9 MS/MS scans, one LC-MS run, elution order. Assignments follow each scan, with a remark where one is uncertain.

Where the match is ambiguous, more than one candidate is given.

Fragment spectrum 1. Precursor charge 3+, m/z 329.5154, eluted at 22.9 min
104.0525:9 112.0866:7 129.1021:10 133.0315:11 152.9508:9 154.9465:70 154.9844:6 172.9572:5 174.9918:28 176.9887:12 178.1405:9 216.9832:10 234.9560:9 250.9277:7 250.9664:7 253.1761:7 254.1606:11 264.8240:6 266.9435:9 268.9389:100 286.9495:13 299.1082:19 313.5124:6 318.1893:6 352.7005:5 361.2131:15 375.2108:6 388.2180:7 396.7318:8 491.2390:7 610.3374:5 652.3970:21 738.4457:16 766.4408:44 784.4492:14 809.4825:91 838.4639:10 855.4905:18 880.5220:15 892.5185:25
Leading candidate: RPNKRNAM
How sure: 0.98
Ions assigned:
766.44,b6
652.40,b5
738.45,a6
254.16,b2
104.05,imm M
491.24,y4
112.09,imm R-NH3
318.19,b5-NH3(2+)
375.21,b6-NH3(2+)

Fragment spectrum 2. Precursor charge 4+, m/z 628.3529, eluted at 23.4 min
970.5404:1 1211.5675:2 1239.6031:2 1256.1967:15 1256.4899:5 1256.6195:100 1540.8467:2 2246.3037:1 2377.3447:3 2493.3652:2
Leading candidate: (ac)-SGREGGKKKPLKQPKKQAKEMD
How sure: 0.60
Not ruled out: none of these, 0.40
Ions assigned:
2377.34,b21
1540.85,y13
2246.30,b20
970.54,b9

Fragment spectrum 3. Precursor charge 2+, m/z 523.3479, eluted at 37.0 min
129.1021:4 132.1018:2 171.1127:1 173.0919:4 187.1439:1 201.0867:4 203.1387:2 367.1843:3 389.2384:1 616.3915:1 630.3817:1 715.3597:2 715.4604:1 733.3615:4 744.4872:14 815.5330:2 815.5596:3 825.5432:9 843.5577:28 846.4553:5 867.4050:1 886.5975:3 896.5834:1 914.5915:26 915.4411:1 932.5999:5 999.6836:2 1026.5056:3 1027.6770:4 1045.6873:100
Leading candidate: RLKAFKVAL
How sure: 0.99
Ions assigned:
1045.69,parent
843.56,b7
914.59,b8
744.49,b6
825.54,b7-H2O
886.60,a8
815.56,a7
203.14,y2
132.10,y1
896.58,b8-H2O
616.39,b5
Likely interfering peptide: AESELQKEL, charge 2, m/z 523.77; its peaks: b2 201.09, y3 389.24, y5 630.38, y7 846.46, b8 915.44

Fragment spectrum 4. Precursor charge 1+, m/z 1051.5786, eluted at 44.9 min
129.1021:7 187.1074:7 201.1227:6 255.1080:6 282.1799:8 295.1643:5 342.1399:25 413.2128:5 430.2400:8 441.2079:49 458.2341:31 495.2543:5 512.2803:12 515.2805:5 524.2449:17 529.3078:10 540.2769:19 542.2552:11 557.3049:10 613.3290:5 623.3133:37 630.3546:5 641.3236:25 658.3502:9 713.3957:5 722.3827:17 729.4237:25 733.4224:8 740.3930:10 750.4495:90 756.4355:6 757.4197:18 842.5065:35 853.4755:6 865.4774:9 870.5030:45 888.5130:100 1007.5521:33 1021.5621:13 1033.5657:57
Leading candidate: VSDRVTVLY
How sure: 0.99
Ions assigned:
750.45,y6
1033.57,parent-H2O
441.21,b4-NH3
870.50,b8
842.51,a8
458.23,b4
641.32,b6-NH3
729.42,a7
540.28,b5-NH3
757.42,b7
557.30,b5
529.31,a5
740.39,b7-NH3
865.48,y7
658.35,b6
733.42,y6-NH3
430.24,a4
187.11,b2
201.12,internal VT
853.48,b8-NH3
630.35,a6
295.16,y2

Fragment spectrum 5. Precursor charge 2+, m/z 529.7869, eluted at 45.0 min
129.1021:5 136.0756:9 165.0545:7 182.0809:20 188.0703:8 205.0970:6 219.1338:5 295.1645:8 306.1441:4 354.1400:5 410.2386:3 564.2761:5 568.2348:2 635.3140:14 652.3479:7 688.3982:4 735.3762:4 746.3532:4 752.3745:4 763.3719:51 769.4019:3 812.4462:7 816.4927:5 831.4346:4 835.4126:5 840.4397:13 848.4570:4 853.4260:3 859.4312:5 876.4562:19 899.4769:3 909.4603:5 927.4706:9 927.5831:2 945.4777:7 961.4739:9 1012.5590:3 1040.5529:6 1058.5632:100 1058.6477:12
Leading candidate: (pyro)-QMKERLASL
How sure: 0.90
Ions assigned:
1058.56,parent
840.44,b7
927.47,b8
812.45,a7
909.46,b8-H2O
219.13,y2
816.49,y7
688.40,y6
752.37,b6-NH3
899.48,a8
769.40,b6

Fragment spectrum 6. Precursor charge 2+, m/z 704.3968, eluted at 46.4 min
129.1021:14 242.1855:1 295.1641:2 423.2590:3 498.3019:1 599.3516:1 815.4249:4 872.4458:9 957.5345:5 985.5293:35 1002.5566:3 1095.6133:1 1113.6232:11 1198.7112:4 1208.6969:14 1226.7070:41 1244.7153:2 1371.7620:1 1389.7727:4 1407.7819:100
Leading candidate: REIVTSEGLKLY
How sure: 0.99
Ions assigned:
1407.78,parent
1226.71,b11
985.53,b9
1208.70,b11-H2O
1113.62,b10
872.45,b8
957.53,a9
1198.71,a11
815.42,b7
423.26,y3
295.16,y2
498.30,b4
1095.61,b10-H2O
599.35,b5
242.19,internal LK

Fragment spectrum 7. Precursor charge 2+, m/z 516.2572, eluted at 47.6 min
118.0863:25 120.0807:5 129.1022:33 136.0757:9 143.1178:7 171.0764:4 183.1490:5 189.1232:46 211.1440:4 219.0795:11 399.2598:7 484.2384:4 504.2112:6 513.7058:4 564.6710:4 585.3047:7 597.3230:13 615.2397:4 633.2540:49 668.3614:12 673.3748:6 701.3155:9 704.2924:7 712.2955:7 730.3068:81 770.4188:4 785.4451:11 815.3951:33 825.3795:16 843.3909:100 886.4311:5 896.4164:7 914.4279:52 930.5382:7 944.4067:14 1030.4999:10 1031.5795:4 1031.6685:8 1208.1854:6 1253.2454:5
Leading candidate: DMKEEPLAV
How sure: 0.99
Ions assigned:
843.39,b7
730.31,b6
914.43,b8
633.25,b5
189.12,y2
815.40,a7
118.09,y1
825.38,b7-H2O
785.45,y7
219.08,a2
712.30,b6-H2O
399.26,y4
896.42,b8-H2O
504.21,b4
183.15,internal PL-CO
886.43,a8
484.24,internal KEEP
211.14,internal PL
615.24,b5-H2O

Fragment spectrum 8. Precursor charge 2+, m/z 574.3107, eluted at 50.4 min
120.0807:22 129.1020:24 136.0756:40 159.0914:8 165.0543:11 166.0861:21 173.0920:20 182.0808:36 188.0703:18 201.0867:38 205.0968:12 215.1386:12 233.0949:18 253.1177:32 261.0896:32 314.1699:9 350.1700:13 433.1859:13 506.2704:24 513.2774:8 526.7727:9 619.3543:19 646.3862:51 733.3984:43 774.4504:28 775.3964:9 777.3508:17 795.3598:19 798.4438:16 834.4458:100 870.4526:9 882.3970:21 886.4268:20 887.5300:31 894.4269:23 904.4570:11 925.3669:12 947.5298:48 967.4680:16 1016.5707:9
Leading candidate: AEITNIRPSF
How sure: 0.99
Ions assigned:
834.45,y7
947.53,y8
733.40,y6
201.09,b2
253.12,y2
506.27,y4
120.08,imm F
166.09,y1
173.09,a2
619.35,y5
798.44,b7
350.17,y3
215.14,internal IT
314.17,b3

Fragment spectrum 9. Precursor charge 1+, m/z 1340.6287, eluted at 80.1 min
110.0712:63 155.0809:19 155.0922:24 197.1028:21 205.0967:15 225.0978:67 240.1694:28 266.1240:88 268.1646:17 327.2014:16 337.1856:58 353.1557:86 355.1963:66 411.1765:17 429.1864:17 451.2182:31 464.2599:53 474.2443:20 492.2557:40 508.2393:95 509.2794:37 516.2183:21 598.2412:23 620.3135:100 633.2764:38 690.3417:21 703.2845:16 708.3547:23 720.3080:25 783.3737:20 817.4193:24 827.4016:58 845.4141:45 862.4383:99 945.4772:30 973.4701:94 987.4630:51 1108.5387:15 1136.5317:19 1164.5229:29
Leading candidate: (pyro)-QELPGLSHQYW
How sure: 0.99
Ions assigned:
620.31,internal PGLSHQ
508.24,b5
973.47,b9
353.16,internal SHQ
355.20,internal PGLS
110.07,imm H
827.40,b8-H2O
987.46,y8
845.41,b8
492.26,internal PGLSH
633.28,y4
451.22,b4
945.48,a9
720.31,y5
817.42,a8
708.35,b7
516.22,internal SHQY
690.34,b7-H2O
1136.53,b10
429.19,internal HQY
268.16,internal LPG
703.28,y5-NH3
205.10,y1
1108.54,a10

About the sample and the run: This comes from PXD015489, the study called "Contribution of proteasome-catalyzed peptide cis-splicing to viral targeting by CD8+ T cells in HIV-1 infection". The sample was prepared from Homo sapiens. The study asks whether proteasome-catalyzed peptide cis-splicing generates HLA class I-bound HIV-1 epitopes on infected cells. HLA-I peptides were immunoprecipitated from HIV-1-infected and uninfected human cell lines (C8166 T cells and CD4.221 single HLA allele transfectants) and sequenced de novo by LC-MS/MS to find spliced viral peptides. Cells lysed, HLA-I complexes immunoprecipitated with W6/32, peptides acid-eluted, RP-HPLC fractionated (odd/even pools without beta2-microglobulin), label-free LC-MS/MS on Orbitrap Fusion Lumos with de novo sequencing. Sample details: strain: C8166; material: T cell line cells; treatment: uninfected; extract: HLA class I-bound peptides (W6/32 immunoprecipitation). No protease was added before measurement. Acquired on Orbitrap Fusion Lumos.